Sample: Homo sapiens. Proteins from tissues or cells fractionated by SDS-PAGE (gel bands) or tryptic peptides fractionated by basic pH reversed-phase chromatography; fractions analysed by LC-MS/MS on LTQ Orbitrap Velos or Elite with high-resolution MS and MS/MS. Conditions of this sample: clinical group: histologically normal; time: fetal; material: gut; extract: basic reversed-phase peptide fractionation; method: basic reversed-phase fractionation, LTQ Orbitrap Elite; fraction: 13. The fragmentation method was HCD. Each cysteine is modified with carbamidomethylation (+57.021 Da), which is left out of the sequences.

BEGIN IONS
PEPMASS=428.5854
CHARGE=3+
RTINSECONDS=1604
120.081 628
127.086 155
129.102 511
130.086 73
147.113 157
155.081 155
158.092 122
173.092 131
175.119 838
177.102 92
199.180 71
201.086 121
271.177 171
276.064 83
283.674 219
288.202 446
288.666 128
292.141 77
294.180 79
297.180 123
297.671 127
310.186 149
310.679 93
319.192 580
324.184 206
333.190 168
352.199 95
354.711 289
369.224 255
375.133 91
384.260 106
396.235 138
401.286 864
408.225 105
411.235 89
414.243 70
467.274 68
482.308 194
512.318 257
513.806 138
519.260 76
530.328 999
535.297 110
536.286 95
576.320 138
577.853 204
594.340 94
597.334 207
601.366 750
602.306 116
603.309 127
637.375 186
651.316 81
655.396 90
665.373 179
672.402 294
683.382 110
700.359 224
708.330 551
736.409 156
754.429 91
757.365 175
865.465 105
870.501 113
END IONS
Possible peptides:
1) EKRPTAAELLR: 0.99
Mods: none | Monoisotopic mass: 1282.7357 Da | Stretches of unproven order: P4-T5
Interpreted peaks:
155.081  int TA-H2O
158.092  y1-NH3
173.092  int TA
175.119  y1
201.086  int AE
271.177  y2-NH3
288.202  y2
297.671  b5-H2O++
333.190  b6-H2O++
384.260  y3-NH3
396.235  b3-H2O
401.286  y3
414.243  b3
512.318  y4-H2O
513.806  y9++
530.328  y4
577.853  y10++
594.340  b5-H2O
601.366  y5
665.373  b6-H2O
672.402  y6
683.382  b6
736.409  b7-H2O
870.501  y8